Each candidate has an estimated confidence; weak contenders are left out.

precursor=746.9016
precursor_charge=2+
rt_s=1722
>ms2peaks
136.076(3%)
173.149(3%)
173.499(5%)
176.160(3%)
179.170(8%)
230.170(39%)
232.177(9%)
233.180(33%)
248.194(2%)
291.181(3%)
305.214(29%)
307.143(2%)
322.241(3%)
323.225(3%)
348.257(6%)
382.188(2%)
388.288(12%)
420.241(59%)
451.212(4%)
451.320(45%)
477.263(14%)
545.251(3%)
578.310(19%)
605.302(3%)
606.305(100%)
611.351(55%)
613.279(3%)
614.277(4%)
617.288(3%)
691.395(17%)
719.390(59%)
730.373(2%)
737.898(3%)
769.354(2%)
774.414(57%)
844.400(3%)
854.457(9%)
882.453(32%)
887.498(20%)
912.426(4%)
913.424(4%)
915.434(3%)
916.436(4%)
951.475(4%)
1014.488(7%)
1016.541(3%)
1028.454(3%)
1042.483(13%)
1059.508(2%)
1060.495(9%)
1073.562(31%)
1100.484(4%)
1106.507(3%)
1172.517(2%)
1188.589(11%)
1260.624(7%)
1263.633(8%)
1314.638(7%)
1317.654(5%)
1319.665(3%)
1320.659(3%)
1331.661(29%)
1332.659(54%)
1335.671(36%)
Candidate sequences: {"[+304.2071]-DGEIYC[+57.0215]K[+304.2071]": "weak, 50%", "[+304.2071]-DGELYC[+57.0215]K[+304.2071]": "weak, 50%"}
The I/L forms fit the peaks equally well.
Interpreted peaks for the first candidate: y1 +K[+304.2071] 451.320; y2 +C[+57.0215] 611.351; y3 +Y 774.414; y4 +I 887.498; y5 +E 1016.541; y6 +G 1073.562; b1 +[+304.2071]-D 420.241; b2 +G 477.263; b3 +E 606.305; b4 +I 719.390; b5 +Y 882.453; b6 +C[+57.0215] 1042.483; a3 578.310; a4 691.395; a5 854.457; a6 1014.488; precursor-18^2 737.898; imm Y 136.076; whole tag 305.214

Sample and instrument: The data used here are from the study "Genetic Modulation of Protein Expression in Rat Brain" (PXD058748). In terms of species, the sample is from Rattus norvegicus. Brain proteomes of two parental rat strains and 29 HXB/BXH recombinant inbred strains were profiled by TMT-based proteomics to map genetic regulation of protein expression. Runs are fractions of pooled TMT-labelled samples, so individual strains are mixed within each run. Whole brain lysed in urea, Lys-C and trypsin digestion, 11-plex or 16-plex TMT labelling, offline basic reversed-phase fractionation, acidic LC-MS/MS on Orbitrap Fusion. Sample details: material: whole brain. The sample was digested using trypsin. Instrument and fragmentation method: Orbitrap Fusion, HCD.